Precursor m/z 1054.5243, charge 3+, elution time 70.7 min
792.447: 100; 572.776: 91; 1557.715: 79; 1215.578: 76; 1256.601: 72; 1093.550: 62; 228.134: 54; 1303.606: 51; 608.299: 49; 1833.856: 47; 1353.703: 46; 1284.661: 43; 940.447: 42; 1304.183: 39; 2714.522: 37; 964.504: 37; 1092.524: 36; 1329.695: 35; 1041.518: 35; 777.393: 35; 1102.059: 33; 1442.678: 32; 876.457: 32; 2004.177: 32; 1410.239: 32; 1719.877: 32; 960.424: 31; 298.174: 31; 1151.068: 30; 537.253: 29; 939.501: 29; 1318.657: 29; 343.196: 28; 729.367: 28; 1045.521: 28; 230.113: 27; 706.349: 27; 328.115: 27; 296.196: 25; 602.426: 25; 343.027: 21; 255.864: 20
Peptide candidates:
- TPVSETDTEIAALYLDSVYEGDPFAAMKK (90%)
Formula: C141H217N31O49S; Theoretical neutral mass: 3160.5162 Da; Matched intensity: 33%; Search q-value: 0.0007; Protein's organism: Anaerostipes caccae; Observed mass: 3160.551 Da
Fragment matches: 298.174 b3, 792.447 y7, 960.424 b9, 964.504 y9, 1093.550 y10, 1215.578 b12, 1256.601 y11, 1442.678 y13, 1557.715 y14, 1833.856 y16

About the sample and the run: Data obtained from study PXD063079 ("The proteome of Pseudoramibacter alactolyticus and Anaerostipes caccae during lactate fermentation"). Species in the dataset: Anaerostipes caccae and Pseudoramibacter alactolyticus. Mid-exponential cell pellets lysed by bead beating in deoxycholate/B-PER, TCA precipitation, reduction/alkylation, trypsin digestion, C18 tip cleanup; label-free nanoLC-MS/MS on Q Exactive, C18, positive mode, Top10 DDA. The sample: material: cells; time: mid-exponential phase. Protein digestion was performed with trypsin. Instrument: Q Exactive (fragmentation by HCD).